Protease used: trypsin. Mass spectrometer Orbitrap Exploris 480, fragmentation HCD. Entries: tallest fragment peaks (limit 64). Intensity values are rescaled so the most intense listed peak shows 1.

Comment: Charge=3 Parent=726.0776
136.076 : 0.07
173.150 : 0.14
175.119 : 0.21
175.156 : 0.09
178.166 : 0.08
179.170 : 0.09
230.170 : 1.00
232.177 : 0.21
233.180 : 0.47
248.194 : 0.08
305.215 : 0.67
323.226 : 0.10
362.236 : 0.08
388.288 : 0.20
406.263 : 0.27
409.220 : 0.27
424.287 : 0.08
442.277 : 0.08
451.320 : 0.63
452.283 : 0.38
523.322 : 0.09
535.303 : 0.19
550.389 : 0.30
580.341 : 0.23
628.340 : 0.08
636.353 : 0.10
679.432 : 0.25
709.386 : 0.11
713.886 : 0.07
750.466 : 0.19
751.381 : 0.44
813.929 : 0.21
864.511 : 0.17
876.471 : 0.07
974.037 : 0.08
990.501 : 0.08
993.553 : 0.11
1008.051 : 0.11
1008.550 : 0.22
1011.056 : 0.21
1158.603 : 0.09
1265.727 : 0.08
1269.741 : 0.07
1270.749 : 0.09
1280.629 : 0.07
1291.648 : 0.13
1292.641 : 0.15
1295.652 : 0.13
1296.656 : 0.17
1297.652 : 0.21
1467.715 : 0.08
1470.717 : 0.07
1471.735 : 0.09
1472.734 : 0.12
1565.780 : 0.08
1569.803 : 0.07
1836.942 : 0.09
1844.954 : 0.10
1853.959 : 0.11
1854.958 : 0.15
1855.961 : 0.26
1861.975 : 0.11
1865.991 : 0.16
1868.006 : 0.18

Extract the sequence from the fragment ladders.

Precursor (3+) at m/z 726.0776: neutral mass 2175.211 Da.

The y series is read from the C-terminus and starts from water plus a proton (19.018):
y1 451.320: +432.302 = K(+304.21)
y2 550.389: +99.069 = V
y3 679.432: +129.043 = E
y4 750.466: +71.034 = A
y5 864.511: +114.045 = N
y6 993.553: +129.042 = E
From the final y ion to the full peptide (MH+): 1182.67 = a stretch that the mass alone does not identify

The b series goes from the N-terminus, and its starting value is a proton (1.007):
b1 406.263: +405.256 = T with the terminal +304.21
b2 535.303: +129.040 = E
b3 636.353: +101.050 = T
b4 751.381: +115.028 = D

Joining the ladders at b 751.381 and y 993.553: 432.29 = K(+304.21)

The match is the peptide [TMTpro]-TETDK[TMTpro]ENAEVK[TMTpro]. Its calculated mass is 2175.220 Da.

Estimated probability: 99%
What each peak is:
305.215  tag ion
451.320  y1
751.381  b4
550.389  y2
406.263  b1
679.432  y3
813.929  b9++
535.303  b2
750.466  y4
864.511  y5
993.553  y6
636.353  b3
713.886  b7++